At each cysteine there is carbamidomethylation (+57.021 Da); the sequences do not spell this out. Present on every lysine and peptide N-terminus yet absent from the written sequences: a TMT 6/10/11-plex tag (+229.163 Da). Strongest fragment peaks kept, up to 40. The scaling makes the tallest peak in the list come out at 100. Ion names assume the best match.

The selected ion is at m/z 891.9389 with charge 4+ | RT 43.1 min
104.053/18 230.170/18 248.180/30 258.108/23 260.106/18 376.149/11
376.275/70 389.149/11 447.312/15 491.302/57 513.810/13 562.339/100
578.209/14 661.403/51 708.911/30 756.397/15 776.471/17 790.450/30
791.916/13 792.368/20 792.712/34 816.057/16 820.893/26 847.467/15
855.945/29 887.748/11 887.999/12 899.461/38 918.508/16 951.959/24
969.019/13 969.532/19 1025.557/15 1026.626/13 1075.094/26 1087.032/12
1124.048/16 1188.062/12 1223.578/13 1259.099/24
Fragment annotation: [(820.893, "y14++"), (951.959, "y16++ +YV"), (104.053, "imm. M"), (230.170, "cleaved tag")]
Top candidate: LLDAGM[Oxidation]GSDDVTELYVPSCQRPSPDQEALR
Probability correct: 60%
Alternatives: NIFDDPSGNMGMAETMRHFIGGIMEHAK (prob. 15%); other (prob. 25%)

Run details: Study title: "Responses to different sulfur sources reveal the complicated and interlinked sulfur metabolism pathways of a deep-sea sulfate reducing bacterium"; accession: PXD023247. The sample was prepared from Oceanidesulfovibrio marinus. Sample conditions: run type: fraction series; strain: CS1; material: cells. Digestion of the proteins employed trypsin. Fragmentation: HCD; instrument: Q Exactive Plus.